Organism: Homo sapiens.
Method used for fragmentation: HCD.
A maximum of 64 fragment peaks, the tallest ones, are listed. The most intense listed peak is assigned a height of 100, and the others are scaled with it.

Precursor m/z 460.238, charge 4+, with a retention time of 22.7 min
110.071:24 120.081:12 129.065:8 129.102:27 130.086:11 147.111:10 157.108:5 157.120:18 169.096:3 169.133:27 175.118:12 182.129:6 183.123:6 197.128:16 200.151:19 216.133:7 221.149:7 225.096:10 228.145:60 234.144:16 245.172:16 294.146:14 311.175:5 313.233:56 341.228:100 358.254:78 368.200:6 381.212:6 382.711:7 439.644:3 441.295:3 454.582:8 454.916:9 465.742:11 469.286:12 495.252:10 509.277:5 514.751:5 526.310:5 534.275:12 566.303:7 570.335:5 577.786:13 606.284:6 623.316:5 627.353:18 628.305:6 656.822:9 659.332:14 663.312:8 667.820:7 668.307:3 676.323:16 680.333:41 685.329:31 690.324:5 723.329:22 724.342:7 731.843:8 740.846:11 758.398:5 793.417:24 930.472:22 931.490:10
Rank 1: RAIQGGTSHHLGQNFSK [confident, 99%]
Mods: none; Calculated monoisotopic mass: 1836.9343 Da; Intensity explained: 63%; Bond coverage: 15 of 16; Taxon: Homo sapiens; Measured neutral mass: 1836.923 Da
Peak assignments: y1 = 147.111, y2 = 234.144, y3 = 381.212, y4 = 495.252, y5 = 623.316, y6 = 680.333, y7 = 793.417, y8 = 930.472, y8^2+ = 465.742, y9^2+ = 534.275, y10^2+ = 577.786, y11^2+ = 628.305, y12^2+ = 656.822, y13^2+ = 685.329, b2 = 228.145, b3 = 341.228, b4 = 469.286, b5 = 526.310, y1-H2O = 129.102, y1-NH3 = 130.086, y2-H2O = 216.133, y5-NH3 = 606.284, y6-NH3 = 663.312, y13-H2O^2+ = 676.323, y14-NH3^2+ = 740.846, b5-NH3 = 509.277, b6-NH3 = 566.303, b10-NH3^2+ = 514.751, a2 = 200.151, a3 = 313.233, internal-SH = 225.096, H immonium = 110.071, F immonium = 120.081